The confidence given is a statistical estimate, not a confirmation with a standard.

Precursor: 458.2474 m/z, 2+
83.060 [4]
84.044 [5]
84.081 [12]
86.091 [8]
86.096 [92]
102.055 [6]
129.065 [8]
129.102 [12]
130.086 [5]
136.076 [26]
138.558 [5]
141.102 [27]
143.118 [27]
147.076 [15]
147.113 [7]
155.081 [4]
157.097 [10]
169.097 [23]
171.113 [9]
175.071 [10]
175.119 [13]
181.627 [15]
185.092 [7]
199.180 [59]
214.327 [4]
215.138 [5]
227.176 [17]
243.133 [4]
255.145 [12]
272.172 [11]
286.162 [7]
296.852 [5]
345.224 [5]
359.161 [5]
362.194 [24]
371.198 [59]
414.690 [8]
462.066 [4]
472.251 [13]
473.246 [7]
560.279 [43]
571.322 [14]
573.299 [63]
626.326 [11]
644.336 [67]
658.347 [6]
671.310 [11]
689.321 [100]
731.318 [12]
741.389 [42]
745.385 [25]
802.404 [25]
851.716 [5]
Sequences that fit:
1. LLESNSPR (0.99)
Chemical formula: C38H66N12O14 | Theoretical neutral mass: 914.4821 Da | Precursor error: -2.1 ppm | Share of listed intensity explained: 42% | Cleavages seen: 6 of 7 | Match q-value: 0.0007 | Precursor neutral mass: 914.480 Da | Order taken from the database: N5-S6
Annotation: y6 = 689.32, imm. L/I = 86.10, a2 = 199.18, y5 = 560.28, y7 = 802.40, b2 = 227.18, y1 = 175.12, y2-NH3 = 255.15, y2 = 272.17, y6-H2O = 671.31, internal-SP-CO = 157.10, internal-SP = 185.09, y4 = 473.25, imm. E = 102.06, imm. E-H2O = 84.04, internal-LE-CO = 215.14, internal-LE = 243.13

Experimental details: Material from Arabidopsis thaliana was analysed. Experimental condition: genotype: DCS2 overexpression (YFP tag); treatment: immunoprecipitation bait DCS2 (YFP tag). The digestion used trypsin. For these measurements the instrument was Orbitrap Fusion and fragmentation was done by HCD.